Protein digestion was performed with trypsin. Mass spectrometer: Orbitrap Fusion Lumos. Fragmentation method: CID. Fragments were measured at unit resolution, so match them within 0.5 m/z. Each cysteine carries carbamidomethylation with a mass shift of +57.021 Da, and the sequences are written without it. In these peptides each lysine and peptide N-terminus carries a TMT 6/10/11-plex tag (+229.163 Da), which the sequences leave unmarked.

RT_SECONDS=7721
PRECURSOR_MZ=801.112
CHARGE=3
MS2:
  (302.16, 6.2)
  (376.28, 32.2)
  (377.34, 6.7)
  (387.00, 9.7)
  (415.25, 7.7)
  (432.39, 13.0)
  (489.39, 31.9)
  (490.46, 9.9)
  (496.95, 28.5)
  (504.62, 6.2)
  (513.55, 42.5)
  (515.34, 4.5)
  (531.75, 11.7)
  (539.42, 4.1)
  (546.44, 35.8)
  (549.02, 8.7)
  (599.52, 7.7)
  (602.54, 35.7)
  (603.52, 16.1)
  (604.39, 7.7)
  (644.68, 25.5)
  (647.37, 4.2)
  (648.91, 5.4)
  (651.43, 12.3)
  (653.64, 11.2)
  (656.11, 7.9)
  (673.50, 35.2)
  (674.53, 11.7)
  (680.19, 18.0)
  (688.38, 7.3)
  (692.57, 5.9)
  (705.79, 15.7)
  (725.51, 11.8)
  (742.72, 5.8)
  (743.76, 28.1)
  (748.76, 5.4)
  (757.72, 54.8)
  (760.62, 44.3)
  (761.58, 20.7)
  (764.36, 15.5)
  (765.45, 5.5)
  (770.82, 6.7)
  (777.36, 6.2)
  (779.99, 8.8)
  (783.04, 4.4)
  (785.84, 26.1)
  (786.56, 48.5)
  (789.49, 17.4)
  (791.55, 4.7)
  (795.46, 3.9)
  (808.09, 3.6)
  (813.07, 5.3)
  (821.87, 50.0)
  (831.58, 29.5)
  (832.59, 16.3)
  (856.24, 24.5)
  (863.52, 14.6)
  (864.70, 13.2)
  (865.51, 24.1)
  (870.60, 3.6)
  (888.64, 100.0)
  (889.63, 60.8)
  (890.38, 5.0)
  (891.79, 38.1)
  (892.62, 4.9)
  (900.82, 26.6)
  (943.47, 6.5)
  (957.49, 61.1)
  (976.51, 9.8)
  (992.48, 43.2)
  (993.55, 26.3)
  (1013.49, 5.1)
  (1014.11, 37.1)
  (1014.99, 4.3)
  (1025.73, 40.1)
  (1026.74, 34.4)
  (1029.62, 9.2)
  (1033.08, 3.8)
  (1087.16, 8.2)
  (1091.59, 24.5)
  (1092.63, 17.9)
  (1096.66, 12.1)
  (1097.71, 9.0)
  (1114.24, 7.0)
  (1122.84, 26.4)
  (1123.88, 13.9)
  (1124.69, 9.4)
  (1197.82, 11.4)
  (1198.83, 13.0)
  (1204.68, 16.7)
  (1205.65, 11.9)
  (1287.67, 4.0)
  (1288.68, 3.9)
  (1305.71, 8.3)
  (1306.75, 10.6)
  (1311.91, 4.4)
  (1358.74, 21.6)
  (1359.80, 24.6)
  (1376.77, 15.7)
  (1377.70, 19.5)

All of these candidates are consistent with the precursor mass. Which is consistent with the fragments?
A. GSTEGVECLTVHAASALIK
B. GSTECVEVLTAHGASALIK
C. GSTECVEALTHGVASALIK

Option: B; peptide: GSTECVEVLTAHGASALIK. Matches among the b and y ions: 16 for A, 31 for B and 19 for C.

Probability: 99%
Fragment annotation: 376.28 is y1; 489.39 is y2; 602.54 is y3; 673.50 is y4; 760.62 is y5; 831.58 is y6; 888.64 is y7; 1025.73 is y8; 1096.66 is y9; 549.02 is y9 2+; 1197.82 is y10; 599.52 is y10 2+; 656.11 is y11 2+; 764.36 is b5; 863.52 is b6; 992.48 is b7; 1091.59 is b8; 1204.68 is b9; 1305.71 is b10; 653.64 is b10 2+; 1376.77 is b11; 757.72 is b12 2+; 785.84 is b13 2+; 821.87 is b14 2+; 1013.49 is b18 2+; 870.60 is y7-H2O; 1287.67 is b10-H2O; 1358.74 is b11-H2O; 705.79 is y12 2+ or y18 3+; 377.34 is y1 13C; 490.46 is y2 13C; 603.52 is y3 13C; 674.53 is y4 13C; 761.58 is y5 13C; 765.45 is b5 13C; 832.59 is y6 13C; 889.63 is y7 13C; 993.55 is b7 13C; 1092.63 is b8 13C; 1097.71 is y9 13C; 1205.65 is b9 13C; 1288.68 is b10-H2O 13C